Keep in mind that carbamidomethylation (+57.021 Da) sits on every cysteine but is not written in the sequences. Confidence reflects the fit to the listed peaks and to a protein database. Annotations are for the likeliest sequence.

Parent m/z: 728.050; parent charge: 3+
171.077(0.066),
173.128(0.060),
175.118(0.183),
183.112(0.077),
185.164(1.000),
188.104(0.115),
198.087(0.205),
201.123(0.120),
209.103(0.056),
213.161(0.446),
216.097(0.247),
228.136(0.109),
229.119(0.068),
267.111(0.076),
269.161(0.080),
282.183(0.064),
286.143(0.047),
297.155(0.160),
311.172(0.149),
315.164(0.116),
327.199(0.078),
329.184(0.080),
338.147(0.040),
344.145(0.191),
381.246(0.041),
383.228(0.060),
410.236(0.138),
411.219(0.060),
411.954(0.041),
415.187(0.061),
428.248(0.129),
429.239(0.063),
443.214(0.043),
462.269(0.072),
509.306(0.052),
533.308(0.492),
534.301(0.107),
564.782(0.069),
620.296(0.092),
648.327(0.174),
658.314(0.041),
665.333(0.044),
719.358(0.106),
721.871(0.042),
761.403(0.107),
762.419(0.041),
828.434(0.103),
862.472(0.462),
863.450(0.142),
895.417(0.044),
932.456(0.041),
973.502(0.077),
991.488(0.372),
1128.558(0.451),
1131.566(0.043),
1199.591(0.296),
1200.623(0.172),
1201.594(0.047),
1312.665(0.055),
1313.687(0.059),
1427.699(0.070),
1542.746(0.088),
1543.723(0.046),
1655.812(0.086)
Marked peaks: 175.118 [y1], 462.269 [y4], 533.308 [y5], 648.327 [y6], 761.403 [y7], 862.472 [y8], 991.488 [y9], 1128.558 [y10], 564.782 [y10^2+], 1199.591 [y11], 1312.665 [y12], 1427.699 [y13], 1542.746 [y14], 1655.812 [y15], 213.161 [b2], 327.199 [b3], 428.248 [b4], 973.502 [y9-H2O], 410.236 [b4-H2O], 411.219 [b4-NH3], 509.306 [b5-H2O], 185.164 [a2], 173.128 [int. TV-CO], 183.112 [int. TV-H2O], 188.104 [int. NT-CO], 198.087 [int. NT-H2O], 201.123 [int. TV], 209.103 [int. AH], 216.097 [int. NT], 297.155 [int. NTV-H2O], 315.164 [int. NTV], 344.145 [int. LDD], 443.214 [int. VLDD]
Rank 1: VLNTVLDDLAHETLDASTVR
Conf.: secure
Modifications: none
Molecular formula: C93H156N26O34
Bonds covered: 16 of 19
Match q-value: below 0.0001
Source protein: S-adenosylmethionine synthase (metK, P9WGV1)
Residues: 223-242
Protein's organism: Mycobacterium tuberculosis
Neutral mass: 2181.128 Da
Order not fixed by the main ion series: V1-L2, S17-V19

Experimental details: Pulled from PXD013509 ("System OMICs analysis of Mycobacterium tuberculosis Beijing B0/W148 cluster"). In terms of species, the sample is from Mycobacterium tuberculosis. Recorded for this sample: material: cells; medium: Middlebrook 7H9 with OADC; extract: whole-cell lysate, in-gel trypsin digest. The peptides come from proteins digested with trypsin. These spectra were measured on Q Exactive.